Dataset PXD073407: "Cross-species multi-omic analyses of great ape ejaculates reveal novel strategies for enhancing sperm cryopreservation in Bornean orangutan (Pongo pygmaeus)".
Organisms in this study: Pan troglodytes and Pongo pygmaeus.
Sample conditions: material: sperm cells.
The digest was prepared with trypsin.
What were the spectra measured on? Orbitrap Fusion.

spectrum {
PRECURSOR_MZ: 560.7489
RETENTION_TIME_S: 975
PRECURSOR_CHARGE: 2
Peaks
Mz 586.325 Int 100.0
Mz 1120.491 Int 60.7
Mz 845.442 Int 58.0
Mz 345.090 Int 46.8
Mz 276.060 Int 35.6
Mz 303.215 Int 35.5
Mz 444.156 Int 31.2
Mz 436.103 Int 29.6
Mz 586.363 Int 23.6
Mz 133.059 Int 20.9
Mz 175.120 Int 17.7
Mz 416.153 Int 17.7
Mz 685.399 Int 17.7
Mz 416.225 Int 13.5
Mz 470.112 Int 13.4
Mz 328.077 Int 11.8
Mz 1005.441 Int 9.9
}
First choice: DC[+57.0215]C[+57.0215]VPADKR
Posterior probability: 0.99
Modified residues: carbamidomethylation on C2 and carbamidomethylation on C3; Chemical formula: C43H73N15O16S2; Calculated mass: 1119.4801 Da; Error: +2.8 ppm; Cleavages seen: 6 of 8; From protein: Beta-defensin 126 (DEFB126, A4H244); Location: 57-65; Measured neutral mass: 1119.483 Da; Order not shown by the fragments: P5-D7
Annotated peaks:
  586.325 y5
  1120.491 precursor
  845.442 y7
  276.060 b2
  303.215 y2
  436.103 b3
  175.120 y1
  685.399 y6
  1005.441 y8